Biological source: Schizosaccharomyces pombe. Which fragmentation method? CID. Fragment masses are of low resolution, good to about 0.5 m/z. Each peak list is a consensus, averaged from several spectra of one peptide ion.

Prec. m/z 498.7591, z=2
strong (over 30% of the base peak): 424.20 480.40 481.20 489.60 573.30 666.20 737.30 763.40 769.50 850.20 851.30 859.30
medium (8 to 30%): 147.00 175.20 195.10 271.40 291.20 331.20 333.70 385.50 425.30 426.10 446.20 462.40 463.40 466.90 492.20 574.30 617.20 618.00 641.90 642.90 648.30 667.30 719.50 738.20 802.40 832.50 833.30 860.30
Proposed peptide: HGNDLEAIK
Assignment confidence: confident
Also possible: none found
Modified residues: none
Theoretical neutral mass: 995.5036 Da
Backbone bonds with an ion: 6 of 8
Taxon: Schizosaccharomyces pombe
Peak labels: 147.00 [y_1], 195.10 [b_2], 331.20 [y_3], 333.70 [b_6²⁺], 424.20 [b_4], 425.30 [b_4 13C], 489.60 [prec-H2O²⁺], 573.30 [y_5], 574.30 [y_5 13C], 648.30 [b_6-H2O], 666.20 [b_6], 667.30 [b_6 13C], 737.30 [b_7], 738.20 [b_7 13C], 802.40 [y_7], 859.30 [y_8], 860.30 [y_8 13C]